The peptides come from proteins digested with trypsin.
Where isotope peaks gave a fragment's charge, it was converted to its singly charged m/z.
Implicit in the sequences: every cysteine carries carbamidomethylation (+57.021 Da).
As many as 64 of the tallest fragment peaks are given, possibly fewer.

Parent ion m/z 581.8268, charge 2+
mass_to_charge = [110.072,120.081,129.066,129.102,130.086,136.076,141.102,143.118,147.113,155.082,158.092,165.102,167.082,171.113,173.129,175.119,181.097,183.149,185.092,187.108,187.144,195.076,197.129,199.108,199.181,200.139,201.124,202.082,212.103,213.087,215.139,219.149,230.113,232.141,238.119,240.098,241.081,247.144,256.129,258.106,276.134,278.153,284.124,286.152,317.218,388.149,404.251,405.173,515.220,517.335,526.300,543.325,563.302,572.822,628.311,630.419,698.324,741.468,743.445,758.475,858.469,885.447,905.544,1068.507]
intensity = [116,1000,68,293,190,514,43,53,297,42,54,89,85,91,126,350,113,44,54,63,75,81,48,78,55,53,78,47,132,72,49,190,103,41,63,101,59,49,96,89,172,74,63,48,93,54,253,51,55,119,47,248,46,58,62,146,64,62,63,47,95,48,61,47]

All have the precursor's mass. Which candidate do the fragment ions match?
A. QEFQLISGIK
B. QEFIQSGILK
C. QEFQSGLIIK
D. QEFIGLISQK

A

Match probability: 99%
Peak annotations:
120.081 → Imm-F
129.102 → y1-H2O
130.086 → y1-NH3
147.113 → y1
230.113 → a2
240.098 → b2-H2O
241.081 → b2-NH3
258.106 → b2
317.218 → y3
388.149 → b3-NH3
404.251 → y4
405.173 → b3
515.220 → b4-H2O
517.335 → y5
572.822 → precursor-H2O++
628.311 → b5-H2O
630.419 → y6
758.475 → y7
885.447 → b8-H2O
905.544 → y8